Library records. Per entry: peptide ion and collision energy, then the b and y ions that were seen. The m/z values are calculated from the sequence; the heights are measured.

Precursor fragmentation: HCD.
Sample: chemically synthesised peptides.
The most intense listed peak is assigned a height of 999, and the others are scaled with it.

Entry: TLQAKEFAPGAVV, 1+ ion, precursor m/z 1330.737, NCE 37
215.139	599	b_2
343.198	999	b_3
414.235	515	b_4
442.266	119	y_5
542.330	91	b_5
671.372	540	b_6
818.441	138	b_7
889.478	72	b_8

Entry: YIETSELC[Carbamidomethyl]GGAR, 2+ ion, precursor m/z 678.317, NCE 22
175.119	48	y_1
246.156	20	y_2
277.155	691	b_2
303.178	34	y_3
360.199	156	y_4
406.197	292	b_3
425.198	10	y_8²⁺
475.722	12	y_9²⁺
507.245	143	b_4
520.230	284	y_5
540.243	186	y_10²⁺
594.277	42	b_5
596.785	88	y_11²⁺
633.314	278	y_6
723.320	74	b_6
762.356	242	y_7
836.404	53	b_7
849.388	397	y_8
950.436	561	y_9
996.434	33	b_8
1053.456	10	b_9
1079.479	999	y_10
1110.477	9	b_10
1181.514	13	b_11
1192.563	38	y_11

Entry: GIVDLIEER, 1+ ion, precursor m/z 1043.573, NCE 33
175.119	434	y_1
304.162	318	y_2
385.208	82	b_4
498.292	153	b_5
611.376	135	b_6
659.372	999	y_5
740.419	71	b_7

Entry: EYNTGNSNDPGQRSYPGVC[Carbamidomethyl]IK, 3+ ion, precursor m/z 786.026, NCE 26
147.113	24	y_1
260.197	13	y_2
293.113	73	b_2
337.189	22	y_6²⁺
407.156	44	b_3
420.228	36	y_3
508.204	44	b_4
540.287	14	y_9²⁺
604.316	8	y_10²⁺
632.827	10	y_11²⁺
673.370	184	y_6
681.353	999	y_12²⁺
738.867	78	y_13²⁺
795.888	87	y_14²⁺
839.404	245	y_15²⁺
896.426	180	y_16²⁺
924.937	556	y_17²⁺
975.460	290	y_18²⁺
995.370	42	b_9
1032.482	226	y_19²⁺
1361.699	36	y_12

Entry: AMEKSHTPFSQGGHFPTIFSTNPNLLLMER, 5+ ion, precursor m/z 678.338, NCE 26
175.119	90	y_1
203.085	38	b_2
274.647	32	y_4²⁺
304.162	87	y_2
331.189	33	y_5²⁺
332.127	14	b_3
342.660	16	b_6²⁺
387.731	16	y_6²⁺
393.184	120	b_7²⁺
435.202	420	y_3
460.222	5	b_4
493.279	790	y_8²⁺
499.230	67	b_14³⁺
515.245	31	b_9²⁺
548.286	999	y_4
550.300	120	y_9²⁺
558.761	14	b_10²⁺
580.603	12	b_16³⁺
614.286	154	b_17³⁺
622.790	18	b_11²⁺
644.340	11	y_11²⁺
651.301	26	b_12²⁺
651.981	231	b_18³⁺
661.370	780	y_5
677.356	12	y_17³⁺
684.313	34	b_6
701.004	171	b_19³⁺
730.014	83	b_20³⁺
748.341	77	b_14²⁺
763.697	17	b_21³⁺
774.454	250	y_6
785.361	75	b_7
801.711	90	b_22³⁺
821.875	101	b_15²⁺
872.076	18	b_24³⁺
888.497	94	y_7
909.771	19	b_25³⁺
920.925	69	b_17²⁺
977.467	223	b_18²⁺
985.550	185	y_8
1051.002	92	b_19²⁺
1094.518	47	b_20²⁺
1099.593	13	y_9
1145.042	28	b_21²⁺
1202.063	61	b_22²⁺

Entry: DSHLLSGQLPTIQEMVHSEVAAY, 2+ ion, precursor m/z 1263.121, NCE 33
182.081	8	y_1
253.118	9	y_2
324.155	11	y_3
340.125	920	b_3
453.209	999	b_4
566.293	489	b_5
639.298	10	y_6
653.325	207	b_6
710.347	73	b_7
760.391	26	b_14²⁺
776.357	197	y_7
825.911	12	b_15²⁺
838.405	384	b_8
875.426	44	y_8
908.451	19	y_16²⁺
943.975	38	b_17²⁺
951.489	442	b_9
987.491	23	b_18²⁺
1006.466	21	y_9
1048.542	15	b_10
1052.012	77	b_19²⁺
1093.562	26	y_20²⁺
1101.547	63	b_20²⁺
1135.509	28	y_10
1137.065	46	b_21²⁺
1149.590	18	b_11
1172.584	35	b_22²⁺
1262.674	29	b_12
1574.752	39	y_14

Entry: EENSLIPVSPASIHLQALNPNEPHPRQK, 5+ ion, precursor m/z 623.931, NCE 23
147.113	17	y_1
259.092	31	b_2
373.135	30	b_3
381.722	83	y_6²⁺
460.167	56	b_4
528.325	55	y_4
547.966	19	y_14³⁺
551.791	69	y_9²⁺
573.251	313	b_5
593.652	20	y_15³⁺
631.346	8	y_16³⁺
660.357	34	y_17³⁺
665.355	28	y_11²⁺
684.036	69	y_18³⁺
686.336	253	b_6
700.873	26	y_12²⁺
716.387	776	y_19³⁺
745.398	999	y_20³⁺
762.437	50	y_6
764.903	51	y_13²⁺
778.421	154	y_21³⁺
783.388	45	b_7
810.772	620	y_22³⁺
821.445	52	y_14²⁺
882.457	15	b_8
889.974	76	y_15²⁺
891.480	26	y_7
990.032	19	y_17²⁺
990.512	22	b_27³⁺
1025.551	14	y_18²⁺
1074.077	79	y_19²⁺
1102.575	16	y_9
1117.593	62	y_20²⁺
1167.127	8	y_21²⁺

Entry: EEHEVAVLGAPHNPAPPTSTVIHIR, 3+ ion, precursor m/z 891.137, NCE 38
175.119	213	y_1
288.203	39	y_2
396.151	505	b_3
425.262	106	y_3
512.301	111	y_9²⁺
525.194	376	b_4
538.346	65	y_4
560.827	341	y_10²⁺
624.262	276	b_5
635.315	69	b_12²⁺
692.336	43	b_13²⁺
695.299	382	b_6
794.368	233	b_7
825.494	87	y_7
873.434	52	b_17²⁺
907.452	115	b_8
926.542	97	y_8
964.473	147	b_9
1023.595	255	y_9
1035.510	135	b_10
1120.647	999	y_10
1191.684	85	y_11
1271.680	91	y_24²⁺
1288.737	915	y_12
1402.780	128	y_13

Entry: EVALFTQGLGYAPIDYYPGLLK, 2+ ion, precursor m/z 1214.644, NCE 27
260.197	110	y_2
300.155	259	b_3
413.239	149	b_4
527.355	999	y_5
560.308	110	b_5
661.356	72	b_6
690.419	283	y_6
789.414	98	b_7
846.436	122	b_8
959.520	202	b_9
1081.593	79	y_9
1178.646	699	y_10
1249.683	460	y_11
1412.746	117	y_12
1469.767	488	y_13
1639.873	250	y_15

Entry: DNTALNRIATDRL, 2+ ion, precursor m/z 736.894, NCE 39
132.102	47	y_1
230.077	772	b_2
288.203	999	y_2
331.125	497	b_3
402.162	209	b_4
403.230	59	y_3
422.754	36	y_7²⁺
479.775	76	y_8²⁺
504.278	111	y_4
515.246	26	b_5
536.317	33	y_9²⁺
571.836	71	y_10²⁺
575.315	513	y_5
622.359	59	y_11²⁺
671.347	302	b_12²⁺
679.381	588	y_12²⁺
688.399	289	y_6
785.390	189	b_7
969.511	104	b_9
1070.559	207	b_10
1185.586	485	b_11

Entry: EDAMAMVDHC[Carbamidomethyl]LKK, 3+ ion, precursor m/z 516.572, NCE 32
147.113	253	y_1
245.077	122	b_2
275.208	75	y_2
316.114	46	b_3
343.194	96	y_5²⁺
388.292	30	y_3
400.708	85	y_6²⁺
450.242	279	y_7²⁺
515.762	426	y_8²⁺
548.323	113	y_4
551.281	999	y_9²⁺
616.801	319	y_10²⁺
652.320	153	y_11²⁺
685.381	223	y_5
709.833	44	y_12²⁺
800.408	314	y_6
899.477	292	y_7
1030.517	95	y_8
1101.554	86	y_9

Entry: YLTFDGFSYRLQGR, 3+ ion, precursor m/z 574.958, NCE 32
175.119	19	y_1
232.140	11	y_2
277.155	97	b_2
315.196	1	y_5²⁺
360.199	22	y_3
378.202	16	b_3
396.727	7	y_6²⁺
440.243	16	y_7²⁺
473.283	17	y_4
513.778	11	y_8²⁺
525.271	2	b_4
542.288	466	y_9²⁺
599.802	191	y_10²⁺
629.384	1	y_5
673.336	249	y_11²⁺
723.860	999	y_12²⁺
780.402	134	y_13²⁺
792.448	1	y_6
1198.596	1	y_10

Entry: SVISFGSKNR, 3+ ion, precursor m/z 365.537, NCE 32
175.119	102	y_1
187.108	160	b_2
209.132	10	y_3²⁺
252.648	38	y_4²⁺
281.159	203	y_5²⁺
289.162	80	y_2
300.192	3	b_3
354.693	406	y_6²⁺
398.209	521	y_7²⁺
417.257	91	y_3
454.751	103	y_8²⁺
504.285	183	y_9²⁺
504.289	183	y_4
561.310	999	y_5
708.379	515	y_6
795.411	687	y_7

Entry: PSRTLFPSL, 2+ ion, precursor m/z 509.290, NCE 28
132.102	58	y_1
185.092	114	b_2
219.134	43	y_2
278.166	8	b_5²⁺
316.187	513	y_3
341.193	14	b_3
351.700	92	b_6²⁺
400.227	237	b_7²⁺
442.241	10	b_4
443.743	152	b_8²⁺
463.255	54	y_4
555.325	123	b_5
702.393	999	b_6
799.446	1	b_7
833.488	9	y_7
886.478	94	b_8
920.520	33	y_8